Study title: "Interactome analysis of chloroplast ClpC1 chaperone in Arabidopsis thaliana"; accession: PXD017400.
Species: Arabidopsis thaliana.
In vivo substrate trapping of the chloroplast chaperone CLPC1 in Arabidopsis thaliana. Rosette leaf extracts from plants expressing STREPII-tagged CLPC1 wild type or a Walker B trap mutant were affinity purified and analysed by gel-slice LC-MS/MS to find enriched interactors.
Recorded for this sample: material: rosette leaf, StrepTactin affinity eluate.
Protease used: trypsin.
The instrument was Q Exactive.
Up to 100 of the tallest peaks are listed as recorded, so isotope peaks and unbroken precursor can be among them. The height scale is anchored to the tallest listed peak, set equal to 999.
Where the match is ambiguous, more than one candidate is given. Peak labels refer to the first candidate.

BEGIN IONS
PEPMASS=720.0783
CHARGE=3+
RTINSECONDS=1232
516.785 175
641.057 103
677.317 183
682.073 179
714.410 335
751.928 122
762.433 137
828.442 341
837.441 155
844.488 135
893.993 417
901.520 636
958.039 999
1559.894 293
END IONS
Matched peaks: 958.039: b16^2, 901.520: y15^2, 893.993: b15^2, 828.442: b14-H2O^2, 714.410: p-NH3^3, 516.785: b8^2, 837.441: b14^2, 844.488: y14^2, 751.928: y13^2
Call: DKLNK[+57.0215]YGRPLLGC[+57.0215]TIKPK, 40%; alternatively something unlisted, 60%